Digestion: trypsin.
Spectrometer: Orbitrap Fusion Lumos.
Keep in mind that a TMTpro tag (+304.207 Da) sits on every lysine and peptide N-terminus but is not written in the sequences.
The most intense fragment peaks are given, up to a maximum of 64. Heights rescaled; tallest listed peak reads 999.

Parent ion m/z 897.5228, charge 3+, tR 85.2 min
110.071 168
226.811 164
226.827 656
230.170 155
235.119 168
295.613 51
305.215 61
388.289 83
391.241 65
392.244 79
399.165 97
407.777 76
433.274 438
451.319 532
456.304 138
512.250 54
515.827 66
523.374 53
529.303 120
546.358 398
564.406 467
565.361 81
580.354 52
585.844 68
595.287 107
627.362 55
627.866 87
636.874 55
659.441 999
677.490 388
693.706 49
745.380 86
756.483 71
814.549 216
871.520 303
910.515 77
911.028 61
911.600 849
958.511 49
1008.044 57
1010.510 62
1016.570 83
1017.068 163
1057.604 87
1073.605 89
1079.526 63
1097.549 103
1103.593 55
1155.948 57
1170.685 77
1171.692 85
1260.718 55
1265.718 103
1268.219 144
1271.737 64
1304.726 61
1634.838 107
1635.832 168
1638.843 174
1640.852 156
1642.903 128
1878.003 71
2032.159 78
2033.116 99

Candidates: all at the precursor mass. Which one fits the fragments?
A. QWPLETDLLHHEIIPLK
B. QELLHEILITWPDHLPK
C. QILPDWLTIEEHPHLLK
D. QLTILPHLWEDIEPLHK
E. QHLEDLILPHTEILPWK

Choose C, QILPDWLTIEEHPHLLK. The matched b and y ions number 3 for A, 2 for B, 17 for C, 3 for D and 2 for E.

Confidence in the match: 99%
What each peak is: {"110.071": "immonium H", "235.119": "HP internal", "305.215": "intact tag", "399.165": "PDW internal", "407.777": "y4++", "433.274": "b1", "451.319": "y1", "456.304": "y5++", "512.250": "LPDW internal", "546.358": "b2", "564.406": "y2", "580.354": "y7-H2O++", "659.441": "b3", "677.490": "y3", "814.549": "y4", "871.520": "b5", "910.515": "y12++", "911.600": "y5", "1008.044": "y14-NH3++", "1016.570": "y14++", "1017.068": "y14++ iso1", "1057.604": "b6", "1170.685": "b7", "1171.692": "b7 iso1", "1271.737": "b8", "1642.903": "b11"}